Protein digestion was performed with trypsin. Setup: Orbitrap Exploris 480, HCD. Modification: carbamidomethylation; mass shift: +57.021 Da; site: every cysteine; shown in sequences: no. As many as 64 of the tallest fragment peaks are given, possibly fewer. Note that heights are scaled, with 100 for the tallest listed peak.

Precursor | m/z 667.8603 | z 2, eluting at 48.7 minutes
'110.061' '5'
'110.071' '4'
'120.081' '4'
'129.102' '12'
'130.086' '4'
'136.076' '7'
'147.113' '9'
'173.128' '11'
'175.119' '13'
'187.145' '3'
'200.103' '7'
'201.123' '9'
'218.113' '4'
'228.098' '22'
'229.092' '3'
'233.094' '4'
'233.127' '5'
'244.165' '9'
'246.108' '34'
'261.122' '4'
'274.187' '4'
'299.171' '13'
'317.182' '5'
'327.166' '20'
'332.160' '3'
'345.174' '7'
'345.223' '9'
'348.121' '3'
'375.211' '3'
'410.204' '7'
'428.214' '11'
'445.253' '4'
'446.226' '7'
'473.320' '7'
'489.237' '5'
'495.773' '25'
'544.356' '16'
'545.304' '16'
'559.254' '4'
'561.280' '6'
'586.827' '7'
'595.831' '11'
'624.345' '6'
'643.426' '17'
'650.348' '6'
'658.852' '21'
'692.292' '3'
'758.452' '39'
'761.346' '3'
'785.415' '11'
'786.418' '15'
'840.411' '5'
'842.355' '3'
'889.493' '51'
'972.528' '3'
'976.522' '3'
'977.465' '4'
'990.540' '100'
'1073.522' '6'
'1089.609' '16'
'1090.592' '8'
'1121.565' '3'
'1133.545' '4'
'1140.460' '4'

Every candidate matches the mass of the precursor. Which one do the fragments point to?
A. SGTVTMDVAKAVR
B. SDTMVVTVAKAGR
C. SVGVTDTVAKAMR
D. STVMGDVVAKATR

SGTVTMDVAKAVR, labeled A. Matches (b and y ions) = 19 for A, 2 for B, 2 for C and 2 for D.

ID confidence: 99%
Peak assignments: 173.13 (int. TV-CO), 175.12 (y1), 201.12 (int. TV), 218.11 (a3), 228.10 (b3-H2O), 233.09 (int. TM), 246.11 (b3), 274.19 (y2), 317.18 (a4), 327.17 (b4-H2O), 345.17 (b4), 345.22 (y3), 348.12 (int. TMD), 428.21 (b5-H2O), 445.25 (y8++), 446.23 (b5), 473.32 (y4), 495.77 (y9++), 544.36 (y5), 545.30 (y10++), 559.25 (b6-H2O), 586.83 (y11-H2O++), 595.83 (y11++), 624.35 (y12++), 643.43 (y6), 658.85 (precursor-H2O++), 692.29 (b7), 758.45 (y7), 889.49 (y8), 972.53 (y9-H2O), 990.54 (y9), 1089.61 (y10)